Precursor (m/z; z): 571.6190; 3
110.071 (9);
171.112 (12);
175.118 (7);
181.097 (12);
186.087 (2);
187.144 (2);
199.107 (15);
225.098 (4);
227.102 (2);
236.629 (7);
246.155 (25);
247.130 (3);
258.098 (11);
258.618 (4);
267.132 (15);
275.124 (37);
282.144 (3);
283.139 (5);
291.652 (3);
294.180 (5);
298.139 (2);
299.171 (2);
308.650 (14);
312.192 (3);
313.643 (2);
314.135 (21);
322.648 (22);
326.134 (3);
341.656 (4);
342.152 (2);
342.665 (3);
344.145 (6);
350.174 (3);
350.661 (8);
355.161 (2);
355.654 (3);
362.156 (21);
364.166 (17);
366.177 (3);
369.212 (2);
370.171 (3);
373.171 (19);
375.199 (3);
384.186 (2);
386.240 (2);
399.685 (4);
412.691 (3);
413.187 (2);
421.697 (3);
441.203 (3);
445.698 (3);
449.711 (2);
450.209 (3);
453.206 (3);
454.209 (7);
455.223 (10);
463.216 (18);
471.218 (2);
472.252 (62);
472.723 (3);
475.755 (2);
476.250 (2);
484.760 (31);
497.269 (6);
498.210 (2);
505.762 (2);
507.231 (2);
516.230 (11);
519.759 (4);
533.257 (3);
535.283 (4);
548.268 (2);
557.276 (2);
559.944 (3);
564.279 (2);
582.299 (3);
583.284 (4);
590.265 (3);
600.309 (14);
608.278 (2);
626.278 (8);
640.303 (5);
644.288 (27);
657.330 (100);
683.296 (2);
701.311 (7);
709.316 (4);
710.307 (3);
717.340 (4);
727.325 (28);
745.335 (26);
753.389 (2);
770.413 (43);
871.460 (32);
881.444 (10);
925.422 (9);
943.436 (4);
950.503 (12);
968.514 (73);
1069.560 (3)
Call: HHSPGQTPTLGQPEAR (99%)
Chemical formula: C72H113N25O24
Theoretical neutral mass: 1711.8390 Da
Explained intensity: 85%
Precursor neutral mass: 1711.835 Da
Peak assignments: immonium H at 110.071 | int LG at 171.112 | y1 at 175.118 | int TP-H2O at 181.097 | int GQ at 186.087 | int TP at 199.107 | int HS at 225.098 | int PE at 227.102 | y4++ at 236.629 | y2 at 246.155 | a2 at 247.130 | b5++ at 258.618 | b2 at 275.124 | int PGQ at 283.139 | y5-H2O++ at 291.652 | int PTL-H2O at 294.180 | int PEA at 298.139 | int LGQ at 299.171 | int PTL at 312.192 | b6-H2O++ at 313.643 | b6-NH3++ at 314.135 | b6++ at 322.648 | b3-H2O at 344.145 | int QPE at 355.161 | b3 at 362.156 | b7-H2O++ at 364.166 | int PTLG at 369.212 | int SPGQ at 370.171 | b7++ at 373.171 | y3 at 375.199 | int PGQT at 384.186 | b8-H2O++ at 412.691 | b8-NH3++ at 413.187 | b8++ at 421.697 | b4-H2O at 441.203 | y4-NH3 at 455.223 | b9-H2O++ at 463.216 | y4 at 472.252 | y9-H2O++ at 475.755 | y9-NH3++ at 476.250 | y9++ at 484.760 | int PTLGQ at 497.269 | b5 at 516.230 | b10-H2O++ at 519.759 | y10++ at 535.283 | b11-H2O++ at 548.268 | b11++ at 557.276 | y5-H2O at 582.299 | y5-NH3 at 583.284 | y5 at 600.309 | b6-H2O at 626.278 | y6-NH3 at 640.303 | b6 at 644.288 | y6 at 657.330 | a7 at 717.340 | b7-H2O at 727.325 | b7 at 745.335 | y7-NH3 at 753.389 | y7 at 770.413 | y8 at 871.460 | b9-H2O at 925.422 | b9 at 943.436 | y9-H2O at 950.503 | y9 at 968.514 | y10 at 1069.560

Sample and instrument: Source species: Homo sapiens. MS2 fragmentation method: HCD.